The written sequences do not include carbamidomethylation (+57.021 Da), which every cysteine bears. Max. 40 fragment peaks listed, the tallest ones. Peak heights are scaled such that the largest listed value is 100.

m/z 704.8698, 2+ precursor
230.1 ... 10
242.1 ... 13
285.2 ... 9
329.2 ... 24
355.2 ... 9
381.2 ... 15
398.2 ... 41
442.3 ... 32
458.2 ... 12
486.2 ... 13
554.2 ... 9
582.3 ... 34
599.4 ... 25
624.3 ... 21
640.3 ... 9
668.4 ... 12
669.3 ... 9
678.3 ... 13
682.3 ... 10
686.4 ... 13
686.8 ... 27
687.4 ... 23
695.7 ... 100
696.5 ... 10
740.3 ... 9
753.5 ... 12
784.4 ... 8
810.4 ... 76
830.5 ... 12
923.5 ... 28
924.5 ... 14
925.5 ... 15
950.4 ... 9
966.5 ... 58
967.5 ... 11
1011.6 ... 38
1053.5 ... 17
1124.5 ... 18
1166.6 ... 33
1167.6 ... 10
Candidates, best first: {"LSGDLLGGNPSPPGK": "99%"}
Modifications: none
Formula: C61H101N17O21
Calculated monoisotopic mass: 1407.7358 Da
Intensity explained: 50%
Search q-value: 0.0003
From protein: IPT/TIG domain-containing protein (AB1Y20_017818, A0AB34JN64)
Species: Prymnesium parvum
Precursor neutral mass: 1407.725 Da
Order not shown by the fragments: L1-L5, G8-N9, P10-S11, P12-K15
Identified fragments: precursor-H2O++ 695.7; y9 810.4; y4 398.2; b11 1011.6; y6 582.3; y10 923.5; b6 599.4; y4-NH3 381.2; b5 486.2; y7-H2O 678.3; y8 753.5; a5 458.2; a3 230.1; b4-H2O 355.2

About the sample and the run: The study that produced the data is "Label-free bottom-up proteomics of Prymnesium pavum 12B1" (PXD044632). Sampled organism(s): Prymnesium parvum. The digesting enzyme was trypsin. Fragmentation was carried out by CID, with Orbitrap Fusion as the instrument. Fragment tolerance: 0.5 m/z.